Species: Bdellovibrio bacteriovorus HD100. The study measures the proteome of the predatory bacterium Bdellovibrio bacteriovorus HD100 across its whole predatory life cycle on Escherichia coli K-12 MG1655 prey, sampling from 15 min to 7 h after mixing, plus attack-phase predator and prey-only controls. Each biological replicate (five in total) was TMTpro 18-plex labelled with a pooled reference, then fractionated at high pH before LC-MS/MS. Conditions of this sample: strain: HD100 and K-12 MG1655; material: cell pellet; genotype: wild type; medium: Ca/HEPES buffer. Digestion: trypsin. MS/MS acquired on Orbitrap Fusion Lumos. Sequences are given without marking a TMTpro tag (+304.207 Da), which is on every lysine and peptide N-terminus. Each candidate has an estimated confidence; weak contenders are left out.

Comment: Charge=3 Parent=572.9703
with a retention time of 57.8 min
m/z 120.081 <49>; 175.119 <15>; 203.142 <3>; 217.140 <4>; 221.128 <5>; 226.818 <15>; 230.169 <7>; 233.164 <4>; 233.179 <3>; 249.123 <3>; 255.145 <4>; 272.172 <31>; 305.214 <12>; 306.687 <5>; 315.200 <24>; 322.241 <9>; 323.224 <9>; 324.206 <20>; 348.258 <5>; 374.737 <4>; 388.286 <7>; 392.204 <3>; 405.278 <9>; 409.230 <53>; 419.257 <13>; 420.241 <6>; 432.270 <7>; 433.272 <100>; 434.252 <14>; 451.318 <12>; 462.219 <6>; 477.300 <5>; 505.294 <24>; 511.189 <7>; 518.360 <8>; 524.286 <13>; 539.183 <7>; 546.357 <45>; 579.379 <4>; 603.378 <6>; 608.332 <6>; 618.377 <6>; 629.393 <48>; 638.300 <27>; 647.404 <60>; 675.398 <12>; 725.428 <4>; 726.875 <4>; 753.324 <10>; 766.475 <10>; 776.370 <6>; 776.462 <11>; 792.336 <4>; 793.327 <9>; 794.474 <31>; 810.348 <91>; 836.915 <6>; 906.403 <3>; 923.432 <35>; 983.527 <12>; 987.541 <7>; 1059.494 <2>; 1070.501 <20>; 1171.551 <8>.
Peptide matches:
- QITFLGDNDHPR (prob. 95%)
Precursor error: -1.5 ppm; Matched intensity: 70%; Source protein: Uncharacterized protein (Bd3438, Q6MHU8); Species: Bdellovibrio bacteriovorus; Stretches of unproven order: N8-D9
What each peak is:
m/z 120.081 <49> imm(F); 175.119 <15> y1; 203.142 <3> unknown; 217.140 <4> unknown; 221.128 <5> TF-CO internal; 226.818 <15> unknown; 230.169 <7> unknown; 233.164 <4> unknown; 233.179 <3> unknown; 249.123 <3> TF internal; 255.145 <4> y2-NH3; 272.172 <31> y2; 305.214 <12> cleaved tag; 306.687 <5> unknown; 315.200 <24> unknown; 322.241 <9> unknown; 323.224 <9> unknown; 324.206 <20> unknown; 348.258 <5> unknown; 374.737 <4> unknown; 388.286 <7> unknown; 392.204 <3> y3-NH3; 405.278 <9> a1; 409.230 <53> y3; 419.257 <13> unknown; 420.241 <6> unknown; 432.270 <7> unknown; 433.272 <100> b1; 434.252 <14> unknown; 451.318 <12> unknown; 462.219 <6> y8²⁺; 477.300 <5> unknown; 505.294 <24> unknown; 511.189 <7> unknown; 518.360 <8> a2; 524.286 <13> unknown; 539.183 <7> unknown; 546.357 <45> b2; 579.379 <4> unknown; 603.378 <6> unknown; 608.332 <6> unknown; 618.377 <6> unknown; 629.393 <48> b3-H2O; 638.300 <27> y5; 647.404 <60> b3; 675.398 <12> unknown; 725.428 <4> unknown; 726.875 <4> unknown; 753.324 <10> y6; 766.475 <10> a4; 776.370 <6> unknown; 776.462 <11> b4-H2O; 792.336 <4> y7-H2O; 793.327 <9> y7-NH3; 794.474 <31> b4; 810.348 <91> y7; 836.915 <6> unknown; 906.403 <3> y8-NH3; 923.432 <35> y8; 983.527 <12> unknown; 987.541 <7> unknown; 1059.494 <2> unknown; 1070.501 <20> y9; 1171.551 <8> y10.